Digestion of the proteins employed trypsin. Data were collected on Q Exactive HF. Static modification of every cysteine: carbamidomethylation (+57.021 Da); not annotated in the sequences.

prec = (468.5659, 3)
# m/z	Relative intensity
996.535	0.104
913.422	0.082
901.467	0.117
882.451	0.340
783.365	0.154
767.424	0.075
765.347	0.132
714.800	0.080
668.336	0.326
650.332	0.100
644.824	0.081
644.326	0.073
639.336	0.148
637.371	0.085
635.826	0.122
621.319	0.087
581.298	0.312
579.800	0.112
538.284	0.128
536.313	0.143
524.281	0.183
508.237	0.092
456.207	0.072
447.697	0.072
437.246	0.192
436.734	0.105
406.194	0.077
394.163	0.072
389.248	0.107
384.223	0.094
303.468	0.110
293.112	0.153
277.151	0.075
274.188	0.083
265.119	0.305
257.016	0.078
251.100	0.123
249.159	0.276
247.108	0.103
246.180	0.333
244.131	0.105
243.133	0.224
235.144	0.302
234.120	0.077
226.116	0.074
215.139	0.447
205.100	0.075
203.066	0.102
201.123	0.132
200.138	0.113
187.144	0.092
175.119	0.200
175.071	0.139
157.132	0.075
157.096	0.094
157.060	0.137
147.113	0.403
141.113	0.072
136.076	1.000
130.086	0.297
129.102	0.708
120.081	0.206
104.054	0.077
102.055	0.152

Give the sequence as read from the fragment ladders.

For the precursor at m/z 468.5659 in charge state 3+, the neutral mass is 1402.676 Da.

y ladder as read from the C-terminus, with water plus a proton (19.018) as the base:
y1 175.119: +156.101 = R
y2 274.188: +99.069 = V
y3 437.246: +163.058 = Y
y4 524.281: +87.035 = S
y5 581.298: +57.017 = G
y6 668.336: +87.038 = S
y7 783.365: +115.029 = D
Taking the last y ion from MH+ leaves 620.32 = an unresolved gap

b fragments, read from the N-terminus, starting with one proton (1.007):
b 508.237: +507.230 = an unresolved gap
b 621.319: +113.082 = L/I

What the steps support is <507.230>LDSGSYVR; they leave the rest open. L stands for leucine or isoleucine, which have the same mass.

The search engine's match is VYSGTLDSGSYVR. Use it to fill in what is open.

507.230 = VYSGT (calculated 507.233)
Total: 1402.673 Da calculated, 1402.676 Da from the precursor.

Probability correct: 0.99
Ion assignments: 136.076 (immonium Y), 175.119 (y1), 235.144 (a2), 274.188 (y2), 437.246 (y3), 508.237 (b5), 524.281 (y4), 581.298 (y5), 621.319 (b6), 650.332 (y6-H2O), 668.336 (y6), 765.347 (y7-H2O), 783.365 (y7)